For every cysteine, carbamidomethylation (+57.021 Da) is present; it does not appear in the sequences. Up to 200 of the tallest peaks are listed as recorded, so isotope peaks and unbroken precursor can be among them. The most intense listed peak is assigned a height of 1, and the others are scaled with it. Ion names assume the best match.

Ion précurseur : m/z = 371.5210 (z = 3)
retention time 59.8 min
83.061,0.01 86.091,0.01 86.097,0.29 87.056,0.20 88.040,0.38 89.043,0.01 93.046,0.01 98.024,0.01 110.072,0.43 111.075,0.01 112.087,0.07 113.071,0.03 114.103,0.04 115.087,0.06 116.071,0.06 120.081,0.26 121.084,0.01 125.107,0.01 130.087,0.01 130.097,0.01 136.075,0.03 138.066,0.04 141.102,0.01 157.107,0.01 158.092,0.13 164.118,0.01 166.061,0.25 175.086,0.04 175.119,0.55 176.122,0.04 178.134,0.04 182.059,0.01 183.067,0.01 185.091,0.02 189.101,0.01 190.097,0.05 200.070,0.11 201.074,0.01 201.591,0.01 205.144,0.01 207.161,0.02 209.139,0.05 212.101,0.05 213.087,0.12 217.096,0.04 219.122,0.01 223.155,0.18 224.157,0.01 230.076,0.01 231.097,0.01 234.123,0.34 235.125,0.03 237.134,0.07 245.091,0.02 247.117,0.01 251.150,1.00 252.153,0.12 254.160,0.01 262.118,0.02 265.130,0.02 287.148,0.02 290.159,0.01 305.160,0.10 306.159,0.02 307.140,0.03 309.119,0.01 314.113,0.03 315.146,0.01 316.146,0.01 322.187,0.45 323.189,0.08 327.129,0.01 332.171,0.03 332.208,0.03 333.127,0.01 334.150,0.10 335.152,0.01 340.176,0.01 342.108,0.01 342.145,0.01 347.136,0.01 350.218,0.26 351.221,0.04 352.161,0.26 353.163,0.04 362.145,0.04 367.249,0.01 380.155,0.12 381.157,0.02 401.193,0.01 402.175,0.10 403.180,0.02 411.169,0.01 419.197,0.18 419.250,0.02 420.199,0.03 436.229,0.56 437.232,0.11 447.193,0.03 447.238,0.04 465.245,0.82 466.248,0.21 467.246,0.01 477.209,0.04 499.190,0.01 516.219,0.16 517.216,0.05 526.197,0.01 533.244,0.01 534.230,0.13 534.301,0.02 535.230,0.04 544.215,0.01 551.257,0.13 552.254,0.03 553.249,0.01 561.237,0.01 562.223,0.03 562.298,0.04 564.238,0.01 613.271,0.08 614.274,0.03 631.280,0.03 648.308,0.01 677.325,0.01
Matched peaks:
Imm-L/I 86.097
Imm-N 87.056
Imm-D 88.040
Imm-D isotope 89.043
Imm-H 110.072
Imm-H isotope 111.075
Imm-R-NH3 112.087
Imm-F 120.081
Imm-F isotope 121.084
y1-H2O+ 157.107
y1-NH3+ 158.092
y1+ 175.119
y1+ isotope 176.122
internal-DP-CO 185.091
internal-HV-CO 209.139
internal-DP 213.087
a2+ 223.155
a2+ isotope 224.157
internal-DN 230.076
internal-NF-CO 234.123
internal-NF-CO isotope 235.125
internal-HV 237.134
b2+ 251.150
b2+ isotope 252.153
internal-NF 262.118
y2-NH3+ 305.160
y2+ 322.187
y2+ isotope 323.189
internal-PDN 327.129
b3-H2O+ 332.208
b3+ 350.218
b3+ isotope 351.221
internal-HVD 352.161
internal-HVD isotope 353.163
y3+ 436.229
y3+ isotope 437.232
b4-H2O+ 447.238
b4+ 465.245
b4+ isotope 466.248
y4-H2O+ 533.244
y4-NH3+ 534.230
a5+ 534.301
y4-NH3+ isotope 535.230
y4+ 551.257
b5+ 562.298
y5-NH3+ 631.280
y5+ 648.308
b6+ 677.325
First choice: LHVDPDNFR 0.99
Calculated mass: 1111.5411 Da; Precursor mass error: +0.1 ppm; Explained intensity: 76%; Bond coverage: 7 of 8; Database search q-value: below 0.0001; Measured neutral mass: 1111.541 Da

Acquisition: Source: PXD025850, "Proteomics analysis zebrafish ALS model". The specimen is from Danio rerio. The protein sample was treated with trypsin for digestion. The instrument used was Q Exactive.